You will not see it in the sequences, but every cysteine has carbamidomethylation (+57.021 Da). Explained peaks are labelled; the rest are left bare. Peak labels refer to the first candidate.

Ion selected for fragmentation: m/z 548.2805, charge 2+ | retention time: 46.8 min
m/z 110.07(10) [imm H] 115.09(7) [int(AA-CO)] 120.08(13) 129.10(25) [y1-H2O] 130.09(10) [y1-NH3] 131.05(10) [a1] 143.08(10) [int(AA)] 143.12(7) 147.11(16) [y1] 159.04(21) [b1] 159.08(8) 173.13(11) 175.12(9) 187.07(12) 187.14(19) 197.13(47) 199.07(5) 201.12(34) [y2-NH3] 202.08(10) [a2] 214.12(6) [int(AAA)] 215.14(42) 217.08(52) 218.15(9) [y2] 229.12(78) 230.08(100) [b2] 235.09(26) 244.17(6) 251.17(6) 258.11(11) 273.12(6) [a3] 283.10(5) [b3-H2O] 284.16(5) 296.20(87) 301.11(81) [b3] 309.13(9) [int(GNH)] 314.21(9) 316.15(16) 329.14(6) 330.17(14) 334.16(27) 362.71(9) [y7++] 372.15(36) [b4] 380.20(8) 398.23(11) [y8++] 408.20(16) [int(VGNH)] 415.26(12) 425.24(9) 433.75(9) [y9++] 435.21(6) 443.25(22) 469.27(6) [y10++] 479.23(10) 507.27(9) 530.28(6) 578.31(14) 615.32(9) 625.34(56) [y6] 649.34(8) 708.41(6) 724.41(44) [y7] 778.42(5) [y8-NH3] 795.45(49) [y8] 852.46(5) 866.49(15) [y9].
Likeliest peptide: [Carbamyl]-DAAAVGNHVAK, very strong
Modifications: carbamylation on the N-terminus; Theoretical neutral mass: 1094.5469 Da; Matched intensity: 49%; Bonds covered: 7 of 10; Organism: Homo sapiens; Stretches of unproven order: G6-V9

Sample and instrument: Species: Homo sapiens. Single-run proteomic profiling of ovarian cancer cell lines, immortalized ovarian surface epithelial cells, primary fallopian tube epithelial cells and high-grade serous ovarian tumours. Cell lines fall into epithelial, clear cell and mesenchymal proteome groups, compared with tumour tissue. The digest was prepared with trypsin. The peptide ions were fragmented by HCD.